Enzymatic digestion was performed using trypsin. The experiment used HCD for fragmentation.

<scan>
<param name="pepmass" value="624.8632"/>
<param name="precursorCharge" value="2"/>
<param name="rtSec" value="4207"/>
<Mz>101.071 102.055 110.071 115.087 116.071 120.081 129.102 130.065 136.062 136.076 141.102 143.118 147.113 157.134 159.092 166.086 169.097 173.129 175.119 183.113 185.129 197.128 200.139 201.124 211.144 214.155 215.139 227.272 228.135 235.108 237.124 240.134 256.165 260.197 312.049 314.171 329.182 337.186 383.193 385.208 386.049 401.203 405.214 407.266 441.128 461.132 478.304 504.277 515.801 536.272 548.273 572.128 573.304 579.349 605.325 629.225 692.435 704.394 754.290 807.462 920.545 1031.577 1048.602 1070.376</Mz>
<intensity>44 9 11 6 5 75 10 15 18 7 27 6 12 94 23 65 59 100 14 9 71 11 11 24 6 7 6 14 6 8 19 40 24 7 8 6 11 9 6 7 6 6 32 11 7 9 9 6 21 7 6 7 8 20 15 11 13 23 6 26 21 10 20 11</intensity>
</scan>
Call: TVQLDITAFLK (firm)
Chemical formula: C58H97N13O17
Matched intensity: 37%
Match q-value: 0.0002
Annotation: 147.113 -> y1, 260.197 -> y2, 407.266 -> y3, 478.304 -> y4, 579.349 -> y5, 692.435 -> y6, 807.462 -> y7, 920.545 -> y8, 1048.602 -> y9, 201.124 -> b2, 329.182 -> b3, 129.102 -> y1-H2O, 1031.577 -> y9-NH3, 515.801 -> y9-H2O^2, 183.113 -> b2-H2O, 173.129 -> a2, 401.203 -> internal-DITA, 101.071 -> immonium Q, 120.081 -> immonium F